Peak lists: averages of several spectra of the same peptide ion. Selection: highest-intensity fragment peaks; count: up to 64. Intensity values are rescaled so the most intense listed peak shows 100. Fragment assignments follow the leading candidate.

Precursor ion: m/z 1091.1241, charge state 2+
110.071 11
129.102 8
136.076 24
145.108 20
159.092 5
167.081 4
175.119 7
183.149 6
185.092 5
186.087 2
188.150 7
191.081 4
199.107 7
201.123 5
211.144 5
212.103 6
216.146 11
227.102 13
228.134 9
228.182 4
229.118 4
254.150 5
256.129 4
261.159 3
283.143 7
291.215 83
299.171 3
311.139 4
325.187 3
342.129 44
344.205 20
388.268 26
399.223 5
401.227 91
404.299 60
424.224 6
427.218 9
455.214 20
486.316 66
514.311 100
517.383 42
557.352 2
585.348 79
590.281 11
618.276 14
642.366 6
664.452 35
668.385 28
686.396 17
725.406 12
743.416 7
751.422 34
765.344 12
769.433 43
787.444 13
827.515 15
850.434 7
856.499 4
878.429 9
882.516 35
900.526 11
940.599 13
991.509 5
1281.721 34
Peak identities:
ion	m/z
b4	514.31
b3	401.23
y1	291.22
b5	585.35
a4	486.32
y2	404.30
int PED	342.13
b7-18	769.43
y3	517.38
y4	664.45
b8-18	882.52
y9	1281.72
b6-18	668.39
immonium Y	136.08
tag ion	145.11
int IPED	455.21
b2	344.21
b6	686.40
y5	827.52
int PEDLY	618.28
y6	940.60
int PE	227.10
b7	787.44
int PEDLYF	765.34
b8	900.53
b1	216.15
int PE-28	199.11
a1	188.15
int YF-28	283.14
int IP-28	183.15
int LYF	424.22
int DL-28	201.12
int IP	211.14
int DL	229.12
int YF	311.14
int QGI	299.17
int FL	261.16
int QG	186.09
a5	557.35
Match: [iTRAQ4plex]-AQGIATTIPEDLYFLIK[iTRAQ4plex]
Chance of being right: 0.99
Lower-ranked matches: none in contention
PTMs: an iTRAQ 4-plex tag on the N-terminus and an iTRAQ 4-plex tag on K17 | Elemental formula: C97[13C]6H165N21[15N]2O28 | Theoretical neutral mass: 2180.2336 Da | Share of listed intensity explained: 83% | Bond coverage: 14 of 16 | Order not shown by the fragments: P9-D11

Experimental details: This sample is of Plasmodium falciparum origin. MS2 fragmentation method: HCD.